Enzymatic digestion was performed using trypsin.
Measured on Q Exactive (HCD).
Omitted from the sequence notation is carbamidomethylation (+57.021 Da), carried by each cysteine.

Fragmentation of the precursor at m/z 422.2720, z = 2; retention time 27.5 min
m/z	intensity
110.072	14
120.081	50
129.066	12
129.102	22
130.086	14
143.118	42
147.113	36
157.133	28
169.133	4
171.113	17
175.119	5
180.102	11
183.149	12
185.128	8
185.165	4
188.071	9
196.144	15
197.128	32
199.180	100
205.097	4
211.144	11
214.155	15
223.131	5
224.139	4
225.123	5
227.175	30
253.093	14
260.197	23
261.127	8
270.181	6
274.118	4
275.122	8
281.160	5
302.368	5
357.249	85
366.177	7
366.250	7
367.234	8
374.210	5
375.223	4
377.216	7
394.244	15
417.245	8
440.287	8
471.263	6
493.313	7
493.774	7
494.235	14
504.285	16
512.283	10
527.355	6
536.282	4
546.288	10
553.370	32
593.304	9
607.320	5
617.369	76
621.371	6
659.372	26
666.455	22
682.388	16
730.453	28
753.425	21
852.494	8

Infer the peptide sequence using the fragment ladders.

Precursor m/z 422.2720, charge 2+, neutral mass 842.529 Da.

For the y series, read from the C-terminus and start from water plus a proton (19.018):
y1 147.113: +128.095 = K
y2 260.197: +113.084 = L/I
y3 357.249: +97.052 = P
y4 504.285: +147.036 = M(+15.99)
y5 617.369: +113.084 = L/I
y6 730.453: +113.084 = L/I
Between the last y ion and the whole peptide (MH+): 113.08 = L/I

So the match is LLLM[Oxidation]PIK, and its mass works out to 842.530 Da. The mass differences alone cannot distinguish L from I.

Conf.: 99%
Assignments:
- y1-18, 129.102
- y1-17, 130.086
- y1, 147.113
- a2, 199.180
- b2, 227.175
- y2, 260.197
- y3, 357.249
- int(LLM[Oxidation]), 374.210
- y4-64, 440.287
- int(LLM[Oxidation]P), 471.263
- y4, 504.285
- y5-64, 553.370
- y5, 617.369
- y6-64, 666.455
- y6, 730.453